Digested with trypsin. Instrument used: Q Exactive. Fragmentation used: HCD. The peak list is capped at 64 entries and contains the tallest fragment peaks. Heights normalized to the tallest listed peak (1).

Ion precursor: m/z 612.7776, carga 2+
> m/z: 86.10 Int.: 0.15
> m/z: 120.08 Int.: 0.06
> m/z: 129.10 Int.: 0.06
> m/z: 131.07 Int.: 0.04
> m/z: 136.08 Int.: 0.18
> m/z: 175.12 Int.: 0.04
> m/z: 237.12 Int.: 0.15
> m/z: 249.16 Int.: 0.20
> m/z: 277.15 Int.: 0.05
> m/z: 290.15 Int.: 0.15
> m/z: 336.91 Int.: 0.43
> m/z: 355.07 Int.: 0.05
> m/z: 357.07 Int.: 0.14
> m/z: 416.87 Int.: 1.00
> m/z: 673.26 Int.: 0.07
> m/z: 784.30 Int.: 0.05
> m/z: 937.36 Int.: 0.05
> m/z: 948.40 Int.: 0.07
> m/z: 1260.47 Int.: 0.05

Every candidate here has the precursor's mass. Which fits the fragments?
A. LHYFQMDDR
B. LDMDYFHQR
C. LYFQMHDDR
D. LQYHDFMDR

C

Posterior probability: 0.99
Ions assigned:
249.16 a2
136.08 imm Y
86.10 imm L/I
290.15 y2
948.40 y7
120.08 imm F
277.15 b2
784.30 y6-NH3
175.12 y1